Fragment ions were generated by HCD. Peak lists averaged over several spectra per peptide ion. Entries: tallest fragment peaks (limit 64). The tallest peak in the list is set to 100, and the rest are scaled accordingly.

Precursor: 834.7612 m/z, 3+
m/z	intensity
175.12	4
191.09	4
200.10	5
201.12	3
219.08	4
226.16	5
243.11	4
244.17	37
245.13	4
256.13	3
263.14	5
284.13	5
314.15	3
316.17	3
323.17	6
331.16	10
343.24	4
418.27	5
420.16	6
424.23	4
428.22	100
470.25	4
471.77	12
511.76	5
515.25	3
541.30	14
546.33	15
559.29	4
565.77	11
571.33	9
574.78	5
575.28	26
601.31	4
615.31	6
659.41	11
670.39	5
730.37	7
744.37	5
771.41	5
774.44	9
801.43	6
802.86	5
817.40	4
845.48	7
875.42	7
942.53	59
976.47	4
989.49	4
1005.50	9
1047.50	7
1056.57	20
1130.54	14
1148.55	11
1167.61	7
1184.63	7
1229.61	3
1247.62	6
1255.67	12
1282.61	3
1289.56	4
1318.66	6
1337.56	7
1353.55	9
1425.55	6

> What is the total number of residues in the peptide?
The peptide has 25 residues.

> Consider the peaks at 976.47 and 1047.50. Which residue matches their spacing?
The residue mass of alanine (A) is 71.04, which matches the gap of 71.03.

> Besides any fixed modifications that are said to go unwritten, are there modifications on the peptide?
No, none to report.

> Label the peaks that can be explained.
418.27	y4
546.33	y6
659.41	y7
774.44	y8
845.48	y9
942.53	y10
471.77	y10++
1056.57	y11
1184.63	y12
1255.67	y13
559.29	b5
744.37	b7
875.42	b8
976.47	b9
1047.50	b10
1148.55	b11
574.78	b11++
1247.62	b12
1318.66	b13
201.12	y4-NH3++
1167.61	y12-NH3
470.25	b4-H2O
515.25	b10-H2O++
1130.54	b11-H2O
565.77	b11-H2O++
1229.61	b12-H2O
615.31	b12-H2O++
200.10	internal AQ
243.11	internal QN
284.13	internal PAD
314.15	internal AQN

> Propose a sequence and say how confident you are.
{"KMVEAGQMTATVAQNPADIGATGLK": "99%"}

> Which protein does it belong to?
D-allose-binding periplasmic protein (alsB, P39265), residues 257 to 281.

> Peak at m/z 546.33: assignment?
m/z 546.33 is due to y6, that is, the last 6 residues (GATGLK), charge 1+.